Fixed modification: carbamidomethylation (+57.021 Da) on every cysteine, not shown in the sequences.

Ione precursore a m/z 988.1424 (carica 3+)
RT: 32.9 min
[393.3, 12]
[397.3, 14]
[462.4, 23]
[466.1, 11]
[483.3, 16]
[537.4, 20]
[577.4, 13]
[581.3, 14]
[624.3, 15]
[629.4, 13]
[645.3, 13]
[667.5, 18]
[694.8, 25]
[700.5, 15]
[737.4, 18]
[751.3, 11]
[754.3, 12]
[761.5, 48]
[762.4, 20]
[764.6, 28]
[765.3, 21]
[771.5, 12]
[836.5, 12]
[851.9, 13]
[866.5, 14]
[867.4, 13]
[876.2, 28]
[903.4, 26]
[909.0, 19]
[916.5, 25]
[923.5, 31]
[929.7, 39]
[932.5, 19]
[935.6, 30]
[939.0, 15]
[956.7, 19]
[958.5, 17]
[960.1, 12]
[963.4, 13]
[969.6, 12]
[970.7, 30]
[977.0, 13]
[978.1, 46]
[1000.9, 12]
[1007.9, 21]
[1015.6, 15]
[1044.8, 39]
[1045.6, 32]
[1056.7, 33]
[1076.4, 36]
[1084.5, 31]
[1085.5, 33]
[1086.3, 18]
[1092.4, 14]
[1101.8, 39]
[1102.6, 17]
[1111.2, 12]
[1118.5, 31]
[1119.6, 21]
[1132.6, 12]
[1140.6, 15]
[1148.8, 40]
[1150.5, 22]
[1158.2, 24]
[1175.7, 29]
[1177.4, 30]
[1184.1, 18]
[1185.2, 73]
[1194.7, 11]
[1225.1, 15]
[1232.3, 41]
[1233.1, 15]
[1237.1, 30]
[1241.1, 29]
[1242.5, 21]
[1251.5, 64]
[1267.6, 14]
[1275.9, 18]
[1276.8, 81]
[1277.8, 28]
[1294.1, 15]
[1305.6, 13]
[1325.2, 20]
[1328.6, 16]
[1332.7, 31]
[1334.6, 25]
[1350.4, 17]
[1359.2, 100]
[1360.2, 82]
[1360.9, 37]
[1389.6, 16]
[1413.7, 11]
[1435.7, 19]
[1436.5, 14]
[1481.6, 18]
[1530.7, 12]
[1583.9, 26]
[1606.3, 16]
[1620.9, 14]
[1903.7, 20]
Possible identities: {"NALLALAKGDRCEDMSVNQDLADTDAR": 0.99}
Chemical formula: C119H200N38O46S2 | Calculated mass: 2961.3920 Da | Bonds covered: 14 of 26 | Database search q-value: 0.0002 | Protein match: Annexin A1 (Anxa1, P07150) | Organism: Rattus norvegicus
Ions assigned: y4 = 462.4, y5 = 577.4, y7 = 761.5, y8 = 876.2, y10 = 1118.5, y13 = 1435.7, y19(2+) = 1084.5, y20(2+) = 1148.8, y21(2+) = 1184.1, y24(2+) = 1332.7, y25(2+) = 1389.6, b5 = 483.3, b7 = 667.5, b14(2+) = 764.6, b20(2+) = 1101.8, b21(2+) = 1158.2, b23(2+) = 1251.5, b25(2+) = 1359.2, y7 isotope = 762.4, y10 isotope = 1119.6, y13 isotope = 1436.5

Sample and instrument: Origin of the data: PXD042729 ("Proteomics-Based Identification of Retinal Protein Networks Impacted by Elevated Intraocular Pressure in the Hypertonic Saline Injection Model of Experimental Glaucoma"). The sample material stems from Rattus norvegicus. Conditions of this sample: strain: Brown Norway; material: retina. Digestion was done with trypsin. Measured on LTQ Orbitrap Velos. Expect fragment mass errors of up to 0.5 m/z.